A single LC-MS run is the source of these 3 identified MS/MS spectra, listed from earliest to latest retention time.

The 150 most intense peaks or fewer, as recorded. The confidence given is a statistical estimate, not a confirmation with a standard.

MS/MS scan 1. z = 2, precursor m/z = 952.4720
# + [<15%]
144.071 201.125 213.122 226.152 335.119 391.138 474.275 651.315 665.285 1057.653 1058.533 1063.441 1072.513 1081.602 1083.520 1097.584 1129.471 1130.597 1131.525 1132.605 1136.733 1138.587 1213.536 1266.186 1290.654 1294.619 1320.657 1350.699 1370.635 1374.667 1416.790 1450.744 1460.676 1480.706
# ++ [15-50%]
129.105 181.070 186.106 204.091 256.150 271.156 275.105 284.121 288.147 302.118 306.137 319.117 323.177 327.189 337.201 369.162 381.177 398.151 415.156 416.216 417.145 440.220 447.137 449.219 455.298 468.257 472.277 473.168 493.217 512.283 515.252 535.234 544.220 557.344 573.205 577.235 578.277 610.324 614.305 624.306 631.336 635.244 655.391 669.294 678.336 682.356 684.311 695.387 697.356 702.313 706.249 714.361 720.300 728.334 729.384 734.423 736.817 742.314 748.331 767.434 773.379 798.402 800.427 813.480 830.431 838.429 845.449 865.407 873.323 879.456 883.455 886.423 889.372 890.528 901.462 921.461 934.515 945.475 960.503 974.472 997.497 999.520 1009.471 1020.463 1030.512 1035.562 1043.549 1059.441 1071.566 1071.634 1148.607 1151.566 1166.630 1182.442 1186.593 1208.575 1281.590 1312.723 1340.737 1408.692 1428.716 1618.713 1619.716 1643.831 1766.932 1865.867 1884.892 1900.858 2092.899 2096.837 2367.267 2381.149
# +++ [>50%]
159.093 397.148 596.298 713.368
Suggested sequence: EEKAGVVSTGLIQNGDWT
Confidence in the match: 90%
Assigned peaks:
159.09 Imm-W
440.22 b4-H2O
515.25 b5
596.30 b6-H2O
614.31 b6
695.39 b7-H2O
720.30 y6
800.43 b8
879.46 y17-NH3²⁺
883.46 b9-H2O
901.46 b9
1071.57 b11
1166.63 b12-H2O
1290.65 y12
1312.72 b13
1428.72 y14-H2O

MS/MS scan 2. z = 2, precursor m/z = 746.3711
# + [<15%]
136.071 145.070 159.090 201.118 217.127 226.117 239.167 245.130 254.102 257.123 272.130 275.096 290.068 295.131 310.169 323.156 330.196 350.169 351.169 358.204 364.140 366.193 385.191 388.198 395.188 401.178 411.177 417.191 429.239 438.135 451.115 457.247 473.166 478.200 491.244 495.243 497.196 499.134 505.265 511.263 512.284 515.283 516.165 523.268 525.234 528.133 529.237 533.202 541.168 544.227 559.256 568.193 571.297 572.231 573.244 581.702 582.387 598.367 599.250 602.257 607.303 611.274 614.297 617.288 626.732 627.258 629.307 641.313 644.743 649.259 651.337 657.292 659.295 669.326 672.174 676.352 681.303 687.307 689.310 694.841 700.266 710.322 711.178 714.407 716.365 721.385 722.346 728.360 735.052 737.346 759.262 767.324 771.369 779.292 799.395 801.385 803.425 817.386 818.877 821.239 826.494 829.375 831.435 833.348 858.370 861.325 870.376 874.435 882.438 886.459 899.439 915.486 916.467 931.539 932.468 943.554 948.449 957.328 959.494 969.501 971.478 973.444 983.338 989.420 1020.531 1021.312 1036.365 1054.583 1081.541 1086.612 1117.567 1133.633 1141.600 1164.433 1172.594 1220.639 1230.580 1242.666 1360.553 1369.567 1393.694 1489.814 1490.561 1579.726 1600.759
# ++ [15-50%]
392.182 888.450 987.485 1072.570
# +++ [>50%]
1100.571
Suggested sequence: (ac)-ASASSSRAGVALPFE
Confidence in the match: 90%
Assigned peaks:
295.13 y2
392.18 y3
505.27 y4
689.31 b7
803.43 y8
817.39 b9
888.45 a10
899.44 b10-NH3
916.47 b10
959.49 a11
987.49 b11
1072.57 a12
1100.57 b12
1220.64 y12

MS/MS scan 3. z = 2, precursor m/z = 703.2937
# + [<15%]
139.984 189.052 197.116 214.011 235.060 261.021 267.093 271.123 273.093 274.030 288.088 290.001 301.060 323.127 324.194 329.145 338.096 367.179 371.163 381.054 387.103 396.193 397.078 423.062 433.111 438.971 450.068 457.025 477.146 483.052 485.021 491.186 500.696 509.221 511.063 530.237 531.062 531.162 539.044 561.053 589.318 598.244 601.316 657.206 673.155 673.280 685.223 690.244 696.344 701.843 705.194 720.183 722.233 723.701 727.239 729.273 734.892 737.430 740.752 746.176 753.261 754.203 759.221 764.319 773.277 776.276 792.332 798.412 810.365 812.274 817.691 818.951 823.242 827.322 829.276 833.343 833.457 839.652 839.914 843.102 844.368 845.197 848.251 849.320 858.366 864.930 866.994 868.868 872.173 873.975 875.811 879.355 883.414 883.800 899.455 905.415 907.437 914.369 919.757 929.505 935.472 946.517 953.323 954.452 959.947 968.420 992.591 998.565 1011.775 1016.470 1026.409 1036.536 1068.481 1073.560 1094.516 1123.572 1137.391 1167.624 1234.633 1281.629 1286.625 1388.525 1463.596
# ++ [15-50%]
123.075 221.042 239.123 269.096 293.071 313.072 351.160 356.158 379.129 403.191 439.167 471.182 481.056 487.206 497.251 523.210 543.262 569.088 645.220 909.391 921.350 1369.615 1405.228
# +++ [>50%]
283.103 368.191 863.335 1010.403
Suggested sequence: (pyro)-QGNIFSCSVMHEA
Confidence in the match: 90%
Assigned peaks:
283.10 b3
356.16 y3
396.19 b4
487.21 y4
543.26 b5
863.34 y8
1010.40 y9

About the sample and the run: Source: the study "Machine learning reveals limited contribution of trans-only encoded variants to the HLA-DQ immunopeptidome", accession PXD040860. Derived from Homo sapiens. Recorded for this sample: run type: fraction series; strain: IHW09052; material: HLA-homozygous B lymphoblastoid cells; medium: RPMI with 15% fetal bovine serum and sodium pyruvate; extract: HLA-DQ-bound peptides (SPVL3 antibody affinity eluate); fraction: RP-HPLC fraction 22. Which protease was used? None; the peptides were measured undigested. For these measurements the instrument was TripleTOF 5600.